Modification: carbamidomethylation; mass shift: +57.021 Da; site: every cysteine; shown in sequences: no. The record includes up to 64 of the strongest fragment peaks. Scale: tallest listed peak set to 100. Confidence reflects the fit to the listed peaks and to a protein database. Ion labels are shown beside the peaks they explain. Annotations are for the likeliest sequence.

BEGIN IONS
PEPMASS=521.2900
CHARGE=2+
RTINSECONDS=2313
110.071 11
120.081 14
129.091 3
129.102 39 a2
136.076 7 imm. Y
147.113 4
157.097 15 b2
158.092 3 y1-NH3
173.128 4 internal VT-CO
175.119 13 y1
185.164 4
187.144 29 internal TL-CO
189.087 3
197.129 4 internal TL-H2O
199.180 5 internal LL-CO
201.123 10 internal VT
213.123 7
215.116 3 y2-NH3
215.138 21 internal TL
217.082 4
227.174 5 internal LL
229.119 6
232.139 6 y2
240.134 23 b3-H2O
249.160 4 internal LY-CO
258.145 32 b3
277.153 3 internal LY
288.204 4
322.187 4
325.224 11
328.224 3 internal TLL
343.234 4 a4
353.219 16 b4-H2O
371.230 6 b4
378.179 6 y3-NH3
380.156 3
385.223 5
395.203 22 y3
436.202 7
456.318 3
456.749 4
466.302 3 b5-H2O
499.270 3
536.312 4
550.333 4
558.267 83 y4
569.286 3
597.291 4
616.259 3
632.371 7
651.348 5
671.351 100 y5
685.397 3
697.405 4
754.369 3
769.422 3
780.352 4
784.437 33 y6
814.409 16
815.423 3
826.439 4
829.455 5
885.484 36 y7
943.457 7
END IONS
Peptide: GVTLLYYGR, 99%
Modifications: none; Elemental formula: C49H76N12O13; Calculated monoisotopic mass: 1040.5655 Da; Error: -0.0 ppm; Share of listed intensity explained: 75%; Measured neutral mass: 1040.565 Da; Order not fixed by the main ion series: G1-V2

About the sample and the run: Conditions of this sample: run type: standard. The technique used to fragment the peptides was HCD. The sample consists of synthetic peptides.